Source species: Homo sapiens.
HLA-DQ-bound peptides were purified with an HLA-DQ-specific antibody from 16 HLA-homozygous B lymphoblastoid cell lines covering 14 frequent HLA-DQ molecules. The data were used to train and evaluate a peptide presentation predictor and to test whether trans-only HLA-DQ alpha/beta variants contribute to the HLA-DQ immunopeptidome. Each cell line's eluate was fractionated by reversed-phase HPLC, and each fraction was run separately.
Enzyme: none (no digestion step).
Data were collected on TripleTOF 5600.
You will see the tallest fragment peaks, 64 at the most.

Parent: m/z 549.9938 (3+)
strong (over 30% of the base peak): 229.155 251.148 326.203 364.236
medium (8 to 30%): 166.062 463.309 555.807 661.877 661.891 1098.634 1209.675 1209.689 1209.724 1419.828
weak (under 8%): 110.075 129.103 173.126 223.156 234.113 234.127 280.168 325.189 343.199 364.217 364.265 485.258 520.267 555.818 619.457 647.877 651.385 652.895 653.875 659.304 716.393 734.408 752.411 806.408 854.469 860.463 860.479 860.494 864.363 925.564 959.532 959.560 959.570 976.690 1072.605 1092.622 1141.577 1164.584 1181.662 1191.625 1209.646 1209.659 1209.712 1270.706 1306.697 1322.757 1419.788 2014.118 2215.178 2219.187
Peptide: LHLVSTTKTEVIPPL (99%)
Modified residues: none
Elemental formula: C76H130N18O22
Share of listed intensity explained: 56%
Bonds covered: 9 of 14
From protein: Apolipoprotein B-100 (APOB, P04114)
Organism: Homo sapiens
Neutral mass: 1646.960 Da
Stretches of unproven order: L1-H2, T7-E10, P14-L15
Peak annotations: 326.203 = y3; 229.155 = y2; 251.148 = b2; 364.236 = b3; 661.891 = b12++; 1209.689 = b11; 555.807 = b10++; 463.309 = b4; 1098.634 = y10; 1419.828 = b13; 223.156 = a2; 651.385 = b6; 1322.757 = b12; 652.895 = b12-H2O++; 1092.622 = b10-H2O; 734.408 = b7-H2O